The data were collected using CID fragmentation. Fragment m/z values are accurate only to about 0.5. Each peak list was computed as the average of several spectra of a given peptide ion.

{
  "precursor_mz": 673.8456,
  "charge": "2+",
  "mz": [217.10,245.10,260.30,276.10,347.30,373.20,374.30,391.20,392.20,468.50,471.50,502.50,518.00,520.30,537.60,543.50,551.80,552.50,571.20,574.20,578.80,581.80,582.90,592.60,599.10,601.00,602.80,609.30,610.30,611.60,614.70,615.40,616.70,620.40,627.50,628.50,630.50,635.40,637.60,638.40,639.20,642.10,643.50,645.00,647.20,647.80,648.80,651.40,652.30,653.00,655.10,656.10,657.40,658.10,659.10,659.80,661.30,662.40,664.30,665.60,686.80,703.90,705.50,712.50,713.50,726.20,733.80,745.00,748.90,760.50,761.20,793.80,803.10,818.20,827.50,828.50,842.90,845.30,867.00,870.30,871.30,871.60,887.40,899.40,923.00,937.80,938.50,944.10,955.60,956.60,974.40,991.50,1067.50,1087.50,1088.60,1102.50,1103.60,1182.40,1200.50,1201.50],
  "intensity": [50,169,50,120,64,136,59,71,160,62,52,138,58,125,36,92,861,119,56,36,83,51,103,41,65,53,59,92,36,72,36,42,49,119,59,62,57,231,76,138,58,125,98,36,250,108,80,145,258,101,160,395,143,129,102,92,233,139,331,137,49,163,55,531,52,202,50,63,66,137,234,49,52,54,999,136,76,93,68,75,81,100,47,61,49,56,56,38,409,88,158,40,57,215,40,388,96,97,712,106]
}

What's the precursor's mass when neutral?
Evaluating 2 × (m/z − 1.00728) gives 1345.677 Da.

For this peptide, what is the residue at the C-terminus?
Lysine, i.e. K.

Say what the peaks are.
260.30: y(2)
373.20: y(3)
615.40: y(5)
712.50: y(6)
827.50: y(7)
955.60: y(8)
1102.50: y(9)
551.80: y(9)^2
245.10: b(2)
392.20: b(3)
520.30: b(4)
635.40: b(5)
845.30: b(7)
974.40: b(8)
1087.50: b(9)
1200.50: b(10)
938.50: y(8)-NH3
217.10: a(2)
713.50: y(6) iso1
828.50: y(7) iso1
956.60: y(8) iso1
1088.60: b(9) iso1
1103.60: y(9) iso1
1201.50: b(10) iso1

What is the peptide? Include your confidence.
DEFQDPLELLK
Confidence: very strong

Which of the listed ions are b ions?
b2, b3, b4, b5, b7, b8, b9 and b10.

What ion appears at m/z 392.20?
What appears at m/z 392.20 is b(3), namely the first 3 residues (DEF), charge 1+.